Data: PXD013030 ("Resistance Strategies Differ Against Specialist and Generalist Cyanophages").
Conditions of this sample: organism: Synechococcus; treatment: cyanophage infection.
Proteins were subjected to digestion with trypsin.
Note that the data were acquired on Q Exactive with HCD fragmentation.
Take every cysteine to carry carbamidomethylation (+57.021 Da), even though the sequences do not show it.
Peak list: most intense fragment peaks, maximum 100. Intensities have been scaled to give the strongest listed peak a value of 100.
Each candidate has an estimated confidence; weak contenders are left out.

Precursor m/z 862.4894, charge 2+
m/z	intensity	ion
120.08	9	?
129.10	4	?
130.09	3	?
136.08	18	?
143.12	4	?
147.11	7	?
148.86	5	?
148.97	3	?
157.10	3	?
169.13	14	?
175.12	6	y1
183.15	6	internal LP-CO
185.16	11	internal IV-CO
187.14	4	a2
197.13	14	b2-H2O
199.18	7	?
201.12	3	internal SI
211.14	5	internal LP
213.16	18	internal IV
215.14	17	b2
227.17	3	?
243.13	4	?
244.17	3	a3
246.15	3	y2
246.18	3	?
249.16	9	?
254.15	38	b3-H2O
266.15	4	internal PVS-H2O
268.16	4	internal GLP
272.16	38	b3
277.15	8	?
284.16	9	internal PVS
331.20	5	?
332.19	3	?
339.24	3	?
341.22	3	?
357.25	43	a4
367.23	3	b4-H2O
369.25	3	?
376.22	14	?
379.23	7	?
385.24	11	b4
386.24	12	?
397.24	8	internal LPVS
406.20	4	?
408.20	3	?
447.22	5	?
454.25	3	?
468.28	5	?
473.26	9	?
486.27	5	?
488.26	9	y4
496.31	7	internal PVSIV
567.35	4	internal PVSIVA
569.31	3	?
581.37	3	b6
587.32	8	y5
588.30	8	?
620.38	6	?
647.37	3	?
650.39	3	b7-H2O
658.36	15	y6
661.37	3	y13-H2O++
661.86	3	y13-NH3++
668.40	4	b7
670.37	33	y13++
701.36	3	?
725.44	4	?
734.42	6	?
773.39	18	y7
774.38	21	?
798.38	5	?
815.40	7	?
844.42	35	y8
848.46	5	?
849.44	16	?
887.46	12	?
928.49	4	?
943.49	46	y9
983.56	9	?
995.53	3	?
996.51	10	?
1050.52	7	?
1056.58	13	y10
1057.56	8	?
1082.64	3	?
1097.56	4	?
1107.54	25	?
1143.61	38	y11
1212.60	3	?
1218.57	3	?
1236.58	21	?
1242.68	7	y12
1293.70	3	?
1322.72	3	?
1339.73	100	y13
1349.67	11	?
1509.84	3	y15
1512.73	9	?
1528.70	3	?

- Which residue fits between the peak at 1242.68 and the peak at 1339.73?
  With a residue mass of 97.05, proline (P) matches the gap of 97.05.

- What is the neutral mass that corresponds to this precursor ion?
  1722.964 Da. Working: subtract the proton mass 1.00728 from the m/z, then multiply by 2.

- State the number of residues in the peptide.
  17 amino acid residues.

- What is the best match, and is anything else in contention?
  ITGLPVSIVADAVNQAR (prob. 99%)